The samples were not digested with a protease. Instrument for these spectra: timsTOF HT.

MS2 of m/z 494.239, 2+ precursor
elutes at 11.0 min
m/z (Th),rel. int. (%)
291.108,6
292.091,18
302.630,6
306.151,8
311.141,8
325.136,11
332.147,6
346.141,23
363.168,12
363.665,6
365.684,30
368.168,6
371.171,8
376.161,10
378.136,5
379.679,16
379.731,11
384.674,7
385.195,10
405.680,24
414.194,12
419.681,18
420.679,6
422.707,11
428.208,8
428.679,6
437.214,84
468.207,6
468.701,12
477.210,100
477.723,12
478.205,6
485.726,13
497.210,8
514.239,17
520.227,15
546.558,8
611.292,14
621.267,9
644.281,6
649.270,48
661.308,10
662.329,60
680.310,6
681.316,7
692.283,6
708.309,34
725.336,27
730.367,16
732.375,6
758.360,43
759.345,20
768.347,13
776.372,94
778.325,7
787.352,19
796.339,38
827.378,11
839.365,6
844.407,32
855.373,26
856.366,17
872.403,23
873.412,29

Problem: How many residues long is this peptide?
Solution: Residues: 8.

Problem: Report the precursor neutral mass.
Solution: 986.463 Da, where the mass equals 2 times (m/z − 1.00728).

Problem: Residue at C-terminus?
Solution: It is proline (P).

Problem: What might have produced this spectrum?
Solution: NPNNREFP 99%

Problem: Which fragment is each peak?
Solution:
ion	m/z
b6++	363.168
y6-H2O++	379.679
internal NNR	385.195
y7-H2O++	428.208
y7++	437.214
parent-NH3++	485.726
internal NNRE	514.239
internal PNNRE	611.292
y5+	662.329
b6-NH3+	708.309
b6+	725.336
y6-H2O+	758.360
y6-NH3+	759.345
y6+	776.372
a7+	844.407
b7-NH3+	855.373
b7+	872.403
y7+	873.412

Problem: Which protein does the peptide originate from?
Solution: Pancreatic alpha-amylase 2a5 (Amy2a5, P00688), residues 135 to 142 (other genes whose proteins hold it: 3).

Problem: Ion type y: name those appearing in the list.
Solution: y5, y6 and y7.

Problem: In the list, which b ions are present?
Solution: b6 and b7.